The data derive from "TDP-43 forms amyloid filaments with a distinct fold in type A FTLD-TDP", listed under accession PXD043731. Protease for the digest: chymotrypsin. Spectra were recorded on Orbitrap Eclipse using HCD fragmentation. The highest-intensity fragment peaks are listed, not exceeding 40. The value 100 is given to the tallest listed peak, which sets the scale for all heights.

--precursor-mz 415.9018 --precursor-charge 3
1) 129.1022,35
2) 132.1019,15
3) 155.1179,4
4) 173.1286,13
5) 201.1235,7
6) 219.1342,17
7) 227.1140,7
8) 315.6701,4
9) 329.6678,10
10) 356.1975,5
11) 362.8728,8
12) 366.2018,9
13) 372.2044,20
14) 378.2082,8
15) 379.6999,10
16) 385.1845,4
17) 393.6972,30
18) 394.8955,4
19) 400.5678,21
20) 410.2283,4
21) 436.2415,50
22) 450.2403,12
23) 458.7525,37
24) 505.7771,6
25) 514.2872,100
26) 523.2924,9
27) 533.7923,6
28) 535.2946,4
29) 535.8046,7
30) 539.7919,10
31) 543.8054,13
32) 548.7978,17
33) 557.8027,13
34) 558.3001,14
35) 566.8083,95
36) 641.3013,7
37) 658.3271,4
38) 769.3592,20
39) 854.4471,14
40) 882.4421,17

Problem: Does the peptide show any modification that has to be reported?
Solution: None.

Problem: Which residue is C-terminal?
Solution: Leucine or isoleucine, L/I.

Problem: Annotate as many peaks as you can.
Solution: y1 +L 132.1019, y2 +S 219.1342, b5 658.3271, b5^2+ 329.6678, b6^2+ +Q 393.6972, b7^2+ +I 450.2403, b8^2+ +K 514.2872, b9^2+ +S 557.8027, y2-H2O 201.1235, b2-NH3 227.1140, b5-NH3 641.3013, b6-NH3 769.3592, b6-NH3^2+ 385.1845, b7-NH3 882.4421, b8-NH3^2+ 505.7771, b9-H2O^2+ 548.7978, precursor-NH3^3+ 410.2283, b9^2+ isotope 558.3001

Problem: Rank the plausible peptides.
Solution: SREREQIKSL - 99%

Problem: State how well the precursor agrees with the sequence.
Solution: By calculation the m/z is 415.9018, which means an error of -0.1 ppm.

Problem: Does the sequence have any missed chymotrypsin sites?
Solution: No missed sites.

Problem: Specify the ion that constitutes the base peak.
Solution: The peak at m/z 514.2872 belongs to b8^2+, i.e. the first 8 residues (SREREQIK), charge 2+.

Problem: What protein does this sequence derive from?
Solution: Keratin, type II cytoskeletal 1 (KRT1, P04264), residues 178 to 187.